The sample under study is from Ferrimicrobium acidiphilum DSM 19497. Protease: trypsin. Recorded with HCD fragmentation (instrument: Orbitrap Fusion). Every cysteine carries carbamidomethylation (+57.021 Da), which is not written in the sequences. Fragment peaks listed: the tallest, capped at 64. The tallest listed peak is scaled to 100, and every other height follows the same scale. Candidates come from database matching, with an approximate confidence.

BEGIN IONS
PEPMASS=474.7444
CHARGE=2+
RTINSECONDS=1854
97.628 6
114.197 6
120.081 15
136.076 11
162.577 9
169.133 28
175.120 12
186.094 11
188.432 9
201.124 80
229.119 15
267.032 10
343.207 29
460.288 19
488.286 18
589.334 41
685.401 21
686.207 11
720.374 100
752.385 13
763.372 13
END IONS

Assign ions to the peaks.
y1 +R 175.120, y4 +LAT 460.288, y5 +E 589.334, y6 +M 720.374, b2 +DI 229.119, a2 201.124

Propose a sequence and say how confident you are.
DIMELATR (confidence 0.99)

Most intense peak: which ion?
Peak m/z 720.374 -> y6: the last 6 residues (MELATR), charge 1+.

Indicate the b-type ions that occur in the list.
b2.

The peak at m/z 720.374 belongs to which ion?
At m/z 720.374 the ion is y6, which denotes the last 6 residues (MELATR), charge 1+.

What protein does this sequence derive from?
Nucleotidyltransferase domain protein (FEAC_26160, A0A0D8FR78), residues 25 to 32.